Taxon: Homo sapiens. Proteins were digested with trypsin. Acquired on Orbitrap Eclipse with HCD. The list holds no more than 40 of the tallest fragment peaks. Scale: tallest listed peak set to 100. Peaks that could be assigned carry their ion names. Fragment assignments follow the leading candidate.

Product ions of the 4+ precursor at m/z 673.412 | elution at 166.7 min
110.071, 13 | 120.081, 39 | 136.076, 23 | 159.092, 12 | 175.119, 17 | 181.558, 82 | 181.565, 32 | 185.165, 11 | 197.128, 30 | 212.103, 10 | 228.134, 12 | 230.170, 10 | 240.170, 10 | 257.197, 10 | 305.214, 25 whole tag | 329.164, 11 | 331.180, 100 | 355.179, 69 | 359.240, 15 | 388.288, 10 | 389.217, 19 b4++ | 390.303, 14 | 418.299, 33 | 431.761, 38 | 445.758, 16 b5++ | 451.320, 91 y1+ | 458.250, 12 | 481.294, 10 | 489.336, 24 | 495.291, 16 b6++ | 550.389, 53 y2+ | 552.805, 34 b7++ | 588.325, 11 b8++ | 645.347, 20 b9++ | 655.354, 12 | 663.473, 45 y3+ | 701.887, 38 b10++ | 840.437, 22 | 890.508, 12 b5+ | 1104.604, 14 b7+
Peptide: (+304.21)-VRGC(+57.02)IVDANLSVLNLVIVK(+304.21) [high, 99%]
Mods: a TMTpro tag on the N-terminus, carbamidomethylation on C4 and a TMTpro tag on K19 | Molecular formula: C108[13C]14H214N28[15N]4O32S | Matched intensity: 37% | Neutral mass: 2689.619 Da | Peptide ends: one end was not made by the enzyme